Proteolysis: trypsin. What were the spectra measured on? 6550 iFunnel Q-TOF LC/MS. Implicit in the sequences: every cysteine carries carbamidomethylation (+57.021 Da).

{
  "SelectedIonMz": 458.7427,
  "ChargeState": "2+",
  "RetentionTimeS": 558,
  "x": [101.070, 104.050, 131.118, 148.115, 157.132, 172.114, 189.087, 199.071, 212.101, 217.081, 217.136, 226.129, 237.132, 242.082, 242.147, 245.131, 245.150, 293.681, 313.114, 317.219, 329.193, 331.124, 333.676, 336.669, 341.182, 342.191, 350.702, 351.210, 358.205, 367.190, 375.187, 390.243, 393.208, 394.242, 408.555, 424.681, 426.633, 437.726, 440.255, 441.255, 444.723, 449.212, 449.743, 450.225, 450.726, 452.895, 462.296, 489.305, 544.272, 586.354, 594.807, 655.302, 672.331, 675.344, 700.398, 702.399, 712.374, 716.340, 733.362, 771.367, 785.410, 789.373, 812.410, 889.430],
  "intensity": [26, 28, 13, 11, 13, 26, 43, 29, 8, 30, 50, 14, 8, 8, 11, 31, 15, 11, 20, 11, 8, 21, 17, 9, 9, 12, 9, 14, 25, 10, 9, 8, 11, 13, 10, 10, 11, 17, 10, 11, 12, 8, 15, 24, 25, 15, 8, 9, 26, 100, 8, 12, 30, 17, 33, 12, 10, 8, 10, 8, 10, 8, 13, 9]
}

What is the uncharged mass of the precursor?
Computed: 915.471 Da. Method: (m/z − 1.00728) × 2.

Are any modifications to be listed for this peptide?
No, nothing to report.

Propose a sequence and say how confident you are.
DTNPTAAVK, 90%

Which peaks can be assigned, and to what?
189.087 = a2; 199.071 = b2-H2O; 217.081 = b2; 242.147 = internal-AAV; 293.681 = y6 2+; 313.114 = b3-H2O; 317.219 = y3; 331.124 = b3; 341.182 = internal-PTAA; 342.191 = y7-NH3 2+; 350.702 = y7 2+; 450.225 = precursor-NH3 2+; 450.726 = precursor-NH3 2+ M+1; 489.305 = y5; 586.354 = y6; 700.398 = y7
Probable co-eluting peptide: MLQADPNK, charge 2, m/z 458.74; its peaks: 245.131 = b2; 358.205 = y3; 544.272 = y5; 672.331 = y6; 785.410 = y7